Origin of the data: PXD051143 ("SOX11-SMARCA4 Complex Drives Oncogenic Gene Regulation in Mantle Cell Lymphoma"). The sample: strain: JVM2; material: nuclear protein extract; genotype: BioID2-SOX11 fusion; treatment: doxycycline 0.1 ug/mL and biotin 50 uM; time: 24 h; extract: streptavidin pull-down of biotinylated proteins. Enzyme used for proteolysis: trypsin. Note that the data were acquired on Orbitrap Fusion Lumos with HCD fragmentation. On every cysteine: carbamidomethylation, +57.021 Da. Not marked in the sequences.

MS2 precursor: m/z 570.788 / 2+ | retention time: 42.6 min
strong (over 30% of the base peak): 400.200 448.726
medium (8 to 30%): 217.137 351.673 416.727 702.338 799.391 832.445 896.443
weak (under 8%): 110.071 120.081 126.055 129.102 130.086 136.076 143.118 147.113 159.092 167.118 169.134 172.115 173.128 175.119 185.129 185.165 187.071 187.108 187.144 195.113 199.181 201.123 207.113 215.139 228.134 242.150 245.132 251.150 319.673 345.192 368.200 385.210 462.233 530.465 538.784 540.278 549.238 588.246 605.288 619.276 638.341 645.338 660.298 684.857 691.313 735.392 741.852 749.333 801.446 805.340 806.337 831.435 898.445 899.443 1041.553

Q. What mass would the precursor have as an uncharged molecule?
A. 1139.561 Da [(m/z − 1.00728) × 2].

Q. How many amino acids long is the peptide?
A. The peptide has 9 residues.

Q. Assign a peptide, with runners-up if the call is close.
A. MLPPPPM(ox)WR
Confidence: confident, 99%

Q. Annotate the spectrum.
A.
mz,ion
159.09,imm. W
167.12,internal PP-28
175.12,y1
195.11,internal PP
217.14,a2
245.13,b2
319.67,y5-64^2+
351.67,y5^2+
368.20,y6-64^2+
400.20,y6^2+
416.73,y7-64^2+
448.73,y7^2+
605.29,y4
638.34,y5-64
702.34,y5
735.39,y6-64
799.39,y6
832.45,y7-64
896.44,y7

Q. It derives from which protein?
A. RNA-binding protein with serine-rich domain 1 (RNPS1, Q15287), residues 256 to 264.

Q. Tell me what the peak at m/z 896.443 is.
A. The peak at m/z 896.443 belongs to y7, i.e. the last 7 residues (PPPPMWR), charge 1+.